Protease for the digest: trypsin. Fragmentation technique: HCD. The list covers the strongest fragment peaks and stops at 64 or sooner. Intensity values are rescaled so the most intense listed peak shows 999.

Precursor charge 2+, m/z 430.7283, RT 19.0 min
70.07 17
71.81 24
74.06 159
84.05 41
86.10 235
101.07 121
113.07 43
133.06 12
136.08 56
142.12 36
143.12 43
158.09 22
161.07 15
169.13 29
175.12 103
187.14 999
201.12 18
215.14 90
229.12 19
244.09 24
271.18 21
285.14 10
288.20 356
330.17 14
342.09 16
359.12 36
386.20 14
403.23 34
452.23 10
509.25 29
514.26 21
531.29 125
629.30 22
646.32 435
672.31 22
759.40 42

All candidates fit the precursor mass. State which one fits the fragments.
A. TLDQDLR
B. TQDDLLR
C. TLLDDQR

A, i.e. TLDQDLR.

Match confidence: confident
Identified fragments: y(1) +R = 175.12, y(2) +L = 288.20, y(3) +D = 403.23, y(4) +Q = 531.29, y(5) +D = 646.32, y(6) +L = 759.40, b(2) +TL = 215.14, b(3) +D = 330.17, y(1)-17 = 158.09, y(2)-17 = 271.18, y(3)-17 = 386.20, y(4)-17 = 514.26, a(1) = 74.06, a(2) = 187.14, internal LD-28 = 201.12, internal LD = 229.12, internal DQ = 244.09, internal DQD = 359.12, imm(Q-17) = 84.05, imm(L/I) = 86.10, imm(Q) = 101.07